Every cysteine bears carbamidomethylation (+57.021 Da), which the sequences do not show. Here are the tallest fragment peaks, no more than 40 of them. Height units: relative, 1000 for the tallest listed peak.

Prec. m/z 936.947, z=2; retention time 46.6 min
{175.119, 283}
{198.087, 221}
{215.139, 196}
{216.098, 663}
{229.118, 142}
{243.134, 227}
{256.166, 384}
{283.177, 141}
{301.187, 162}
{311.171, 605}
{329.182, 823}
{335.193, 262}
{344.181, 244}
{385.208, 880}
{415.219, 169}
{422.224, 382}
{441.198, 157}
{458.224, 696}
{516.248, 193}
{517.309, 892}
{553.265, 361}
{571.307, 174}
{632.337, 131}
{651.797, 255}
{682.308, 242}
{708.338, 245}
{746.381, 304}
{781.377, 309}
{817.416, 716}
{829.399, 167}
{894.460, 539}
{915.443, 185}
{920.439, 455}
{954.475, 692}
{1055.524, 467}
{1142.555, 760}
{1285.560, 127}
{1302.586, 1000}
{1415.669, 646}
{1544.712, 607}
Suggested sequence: [+43.0058]-ATIELCSTHANDASALR
Confidence: 0.99
Lower-ranked matches: none found
PTMs: carbamylation on the N-terminus
Molecular formula: C75H125N25O29S
Calculated mass: 1871.8796 Da
Organism: Homo sapiens
Observed mass: 1871.879 Da
Residues whose order the peaks leave open: A1-T2, A13-L16
Fragment assignments:
{175.119, 283} <y1>
{198.087, 221} <b2-H2O>
{215.139, 196} <internal TI>
{216.098, 663} <b2>
{229.118, 142} <unknown>
{243.134, 227} <internal IE>
{256.166, 384} <unknown>
{283.177, 141} <unknown>
{301.187, 162} <a3>
{311.171, 605} <b3-H2O>
{329.182, 823} <b3>
{335.193, 262} <unknown>
{344.181, 244} <internal TIE>
{385.208, 880} <unknown>
{415.219, 169} <unknown>
{422.224, 382} <unknown>
{441.198, 157} <unknown>
{458.224, 696} <b4>
{516.248, 193} <internal IELC>
{517.309, 892} <y5>
{553.265, 361} <unknown>
{571.307, 174} <b5>
{632.337, 131} <y6>
{651.797, 255} <y12²⁺>
{682.308, 242} <unknown>
{708.338, 245} <y13²⁺>
{746.381, 304} <y7>
{781.377, 309} <unknown>
{817.416, 716} <y8>
{829.399, 167} <y15²⁺>
{894.460, 539} <unknown>
{915.443, 185} <unknown>
{920.439, 455} <unknown>
{954.475, 692} <y9>
{1055.524, 467} <y10>
{1142.555, 760} <y11>
{1285.560, 127} <y12-NH3>
{1302.586, 1000} <y12>
{1415.669, 646} <y13>
{1544.712, 607} <y14>

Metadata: The origin of the sample is Homo sapiens. Experimental condition: clinical group: histologically normal; time: adult; material: CD4+ T cells; extract: basic reversed-phase peptide fractionation; method: basic reversed-phase fractionation, LTQ Orbitrap Elite; fraction: 14. Protein cleavage by trypsin. The method of fragmentation was HCD.